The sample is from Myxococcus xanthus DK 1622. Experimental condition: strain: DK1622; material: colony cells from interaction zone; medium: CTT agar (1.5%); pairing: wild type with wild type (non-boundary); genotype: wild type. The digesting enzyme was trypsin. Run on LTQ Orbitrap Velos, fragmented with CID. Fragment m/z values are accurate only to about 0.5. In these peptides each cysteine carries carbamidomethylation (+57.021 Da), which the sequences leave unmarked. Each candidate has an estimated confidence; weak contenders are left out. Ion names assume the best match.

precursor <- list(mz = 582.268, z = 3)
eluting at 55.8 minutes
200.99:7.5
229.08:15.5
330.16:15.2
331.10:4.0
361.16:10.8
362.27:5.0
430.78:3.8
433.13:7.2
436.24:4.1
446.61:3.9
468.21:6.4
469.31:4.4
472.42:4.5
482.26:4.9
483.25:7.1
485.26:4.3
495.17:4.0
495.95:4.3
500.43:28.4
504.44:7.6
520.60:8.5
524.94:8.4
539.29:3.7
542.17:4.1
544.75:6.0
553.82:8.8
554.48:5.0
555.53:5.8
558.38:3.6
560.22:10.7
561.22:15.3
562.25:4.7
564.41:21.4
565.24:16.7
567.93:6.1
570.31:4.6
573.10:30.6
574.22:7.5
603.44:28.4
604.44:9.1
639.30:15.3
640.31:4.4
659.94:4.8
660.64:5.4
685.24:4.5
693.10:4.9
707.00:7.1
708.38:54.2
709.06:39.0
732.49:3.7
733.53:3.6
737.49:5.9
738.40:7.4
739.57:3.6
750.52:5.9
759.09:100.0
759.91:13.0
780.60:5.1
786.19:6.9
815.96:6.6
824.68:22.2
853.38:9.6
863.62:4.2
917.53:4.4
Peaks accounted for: 229.08: b2, 330.16: b3, 361.16: y3, 504.44: b10^2, 553.82: b11^2, 567.93: y10^2, 603.44: y11^2, 639.30: y5, 640.31: y5 isotope, 659.94: y12^2, 708.38: y13^2, 738.40: y6, 739.57: y6 isotope, 759.09: y14^2, 824.68: y15^2, 853.38: y7
Best match: PMTPLASGHDVYDADR 99%
Mods: none
Formula: C74H113N21O26S
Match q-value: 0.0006
Species: Myxococcus xanthus
Neutral mass: 1743.782 Da
Order not shown by the fragments: S7-H9, Y12-D13, A14-R16